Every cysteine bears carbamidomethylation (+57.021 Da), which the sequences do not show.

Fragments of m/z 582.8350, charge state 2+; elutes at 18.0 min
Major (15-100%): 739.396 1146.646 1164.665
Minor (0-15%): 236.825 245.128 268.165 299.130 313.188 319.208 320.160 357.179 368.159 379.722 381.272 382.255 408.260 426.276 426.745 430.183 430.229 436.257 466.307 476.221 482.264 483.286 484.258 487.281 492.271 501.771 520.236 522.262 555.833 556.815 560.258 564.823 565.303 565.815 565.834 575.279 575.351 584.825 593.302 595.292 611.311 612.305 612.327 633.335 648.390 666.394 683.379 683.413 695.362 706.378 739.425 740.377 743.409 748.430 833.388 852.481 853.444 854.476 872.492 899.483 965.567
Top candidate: QALIKEYATK
Estimated probability: 99%
Modifications: none | Molecular formula: C53H89N13O16 | Monoisotopic mass: 1163.6550 Da | Share of listed intensity explained: 35% | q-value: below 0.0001 | Protein match: Small ribosomal subunit protein uS15 (rpsO, P0C0Z5) | Location: 9-18 | Observed mass: 1163.655 Da | Order not fixed by the main ion series: Q1-A2, Y7-K10
Fragment assignments:
mz,ion
482.264,y4
611.311,y5 +E
739.396,y6 +K
852.481,y7 +I
426.745,y7(2+)
965.567,y8 +L
483.286,y8(2+)
313.188,b3 +QAL
426.276,b4 +I
683.413,b6 +KE
593.302,y5-18
408.260,b4-18
666.394,b6-17
899.483,b8-18
1164.665,precursor

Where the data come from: The sample material stems from Brucella abortus. Sample details: material: cell lysate; extract: Strep-tag affinity pull-down of MpcA (MagStrep XT beads). Digestion enzyme: trypsin. Data were collected on timsTOF Pro.